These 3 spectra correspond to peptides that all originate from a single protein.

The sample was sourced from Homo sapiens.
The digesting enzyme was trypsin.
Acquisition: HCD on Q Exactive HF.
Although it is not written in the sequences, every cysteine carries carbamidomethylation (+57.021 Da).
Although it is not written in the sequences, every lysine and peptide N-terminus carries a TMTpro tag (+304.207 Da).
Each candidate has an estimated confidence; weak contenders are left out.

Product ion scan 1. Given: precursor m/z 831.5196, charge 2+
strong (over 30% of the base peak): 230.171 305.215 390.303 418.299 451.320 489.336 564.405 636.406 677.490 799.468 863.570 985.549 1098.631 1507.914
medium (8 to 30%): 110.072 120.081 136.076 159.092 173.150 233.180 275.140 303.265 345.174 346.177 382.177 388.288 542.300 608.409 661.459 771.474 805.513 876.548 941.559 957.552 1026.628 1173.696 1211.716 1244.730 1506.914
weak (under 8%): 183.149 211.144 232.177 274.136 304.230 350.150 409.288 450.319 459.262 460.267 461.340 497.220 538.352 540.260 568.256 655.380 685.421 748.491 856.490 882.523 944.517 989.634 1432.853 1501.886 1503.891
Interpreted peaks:
m/z 451.320: y(1) +K
m/z 564.405: y(2) +L
m/z 677.490: y(3) +I
m/z 863.570: y(4) +W
m/z 1026.628: y(5) +Y
m/z 1173.696: y(6) +F
m/z 1244.730: y(7) +A
m/z 418.299: b(1) +L
m/z 489.336: b(2) +A
m/z 636.406: b(3) +F
m/z 799.468: b(4) +Y
m/z 985.549: b(5) +W
m/z 1098.631: b(6) +I
m/z 1211.716: b(7) +L
m/z 390.303: a(1)
m/z 461.340: a(2)
m/z 608.409: a(3)
m/z 771.474: a(4)
m/z 957.552: a(5)
m/z 350.150: internal YW
m/z 382.177: internal AFY
m/z 497.220: internal FYW
m/z 568.256: internal AFYW
m/z 120.081: immonium F
m/z 136.076: immonium Y
m/z 159.092: immonium W
m/z 305.215: intact tag
Assignment: LAFYWILK (0.99)

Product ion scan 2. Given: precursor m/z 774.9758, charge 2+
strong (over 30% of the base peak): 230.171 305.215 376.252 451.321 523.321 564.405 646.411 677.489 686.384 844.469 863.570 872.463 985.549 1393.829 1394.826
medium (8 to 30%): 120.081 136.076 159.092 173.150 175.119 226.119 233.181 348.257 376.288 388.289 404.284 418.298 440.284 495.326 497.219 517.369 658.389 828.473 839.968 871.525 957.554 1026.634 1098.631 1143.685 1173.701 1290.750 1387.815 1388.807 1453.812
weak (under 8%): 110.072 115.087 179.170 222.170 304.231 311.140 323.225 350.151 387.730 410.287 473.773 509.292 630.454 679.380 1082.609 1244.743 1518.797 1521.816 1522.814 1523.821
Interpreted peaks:
m/z 451.321: y(1) +K
m/z 564.405: y(2) +L
m/z 677.489: y(3) +I
m/z 863.570: y(4) +W
m/z 1026.634: y(5) +Y
m/z 1173.701: y(6) +F
m/z 376.252: b(1) +A
m/z 523.321: b(2) +F
m/z 686.384: b(3) +Y
m/z 872.463: b(4) +W
m/z 985.549: b(5) +I
m/z 1098.631: b(6) +L
m/z 348.257: a(1)
m/z 495.326: a(2)
m/z 658.389: a(3)
m/z 844.469: a(4)
m/z 957.554: a(5)
m/z 311.140: internal FY
m/z 350.151: internal YW
m/z 497.219: internal FYW
m/z 120.081: immonium F
m/z 136.076: immonium Y
m/z 159.092: immonium W
m/z 305.215: intact tag
Assignment: AFYWILK (0.99)

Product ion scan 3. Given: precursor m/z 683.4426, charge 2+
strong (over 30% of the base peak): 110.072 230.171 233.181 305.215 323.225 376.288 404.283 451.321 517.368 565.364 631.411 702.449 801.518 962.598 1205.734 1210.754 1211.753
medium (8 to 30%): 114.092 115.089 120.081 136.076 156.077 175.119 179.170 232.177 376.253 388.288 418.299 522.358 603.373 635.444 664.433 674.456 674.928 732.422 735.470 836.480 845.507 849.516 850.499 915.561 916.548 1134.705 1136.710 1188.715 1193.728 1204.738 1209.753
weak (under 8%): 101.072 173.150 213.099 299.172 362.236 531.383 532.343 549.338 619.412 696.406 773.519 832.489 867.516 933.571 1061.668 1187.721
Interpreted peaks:
m/z 451.321: y(1) +K
m/z 565.364: y(2) +N
m/z 664.433: y(3) +V
m/z 735.470: y(4) +A
m/z 849.516: y(5) +N
m/z 962.598: y(6) +L
m/z 404.283: b(1) +V
m/z 517.368: b(2) +L
m/z 631.411: b(3) +N
m/z 702.449: b(4) +A
m/z 801.518: b(5) +V
m/z 915.561: b(6) +N
m/z 832.489: y(5)-17
m/z 376.288: a(1)
m/z 674.456: a(4)
m/z 773.519: a(5)
m/z 674.928: prec-17(2+)
m/z 299.172: internal LNA
m/z 305.215: intact tag
Assignment: VLNAVNK (0.99)

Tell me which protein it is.
Retinoid-inducible serine carboxypeptidase (SCPEP1, Q9HB40).

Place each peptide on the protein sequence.
VLNAVNK (237-243), LAFYWILK (421-428), AFYWILK (422-428).

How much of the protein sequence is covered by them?
15 of 452 residues; coverage 3%.